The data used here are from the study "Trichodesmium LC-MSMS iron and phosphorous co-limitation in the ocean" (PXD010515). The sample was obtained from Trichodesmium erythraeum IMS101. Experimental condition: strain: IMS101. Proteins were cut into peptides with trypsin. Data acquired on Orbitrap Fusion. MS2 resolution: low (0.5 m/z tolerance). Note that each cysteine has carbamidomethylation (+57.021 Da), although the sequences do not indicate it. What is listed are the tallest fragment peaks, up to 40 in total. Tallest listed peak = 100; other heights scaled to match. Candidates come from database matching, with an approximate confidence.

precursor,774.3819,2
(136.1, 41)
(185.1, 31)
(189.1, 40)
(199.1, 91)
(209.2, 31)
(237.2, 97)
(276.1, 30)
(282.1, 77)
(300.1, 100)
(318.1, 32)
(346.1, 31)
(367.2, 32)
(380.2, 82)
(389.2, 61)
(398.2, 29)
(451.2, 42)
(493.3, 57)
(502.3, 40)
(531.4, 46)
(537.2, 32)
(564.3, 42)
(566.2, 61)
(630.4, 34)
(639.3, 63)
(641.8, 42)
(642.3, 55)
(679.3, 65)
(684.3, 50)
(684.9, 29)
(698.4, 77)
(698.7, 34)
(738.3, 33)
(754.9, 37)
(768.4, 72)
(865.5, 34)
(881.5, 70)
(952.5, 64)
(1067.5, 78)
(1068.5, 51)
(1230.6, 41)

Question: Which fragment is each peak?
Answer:
m/z 136.1: Y immonium
m/z 189.1: a2
m/z 276.1: y2
m/z 300.1: b3-H2O
m/z 318.1: b3
m/z 389.2: y3
m/z 502.3: y4
m/z 639.3: y5
m/z 768.4: y6
m/z 881.5: y7
m/z 952.5: y8
m/z 1067.5: y9
m/z 1068.5: y9 isotope
m/z 1230.6: y10

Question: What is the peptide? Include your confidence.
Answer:
  DTTYDAIEHLLEK (99%)

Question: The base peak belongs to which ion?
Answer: Ion: b3-H2O. m/z: 300.1. Corresponds to the first 3 residues (DTT), charge 1+ after loss of water.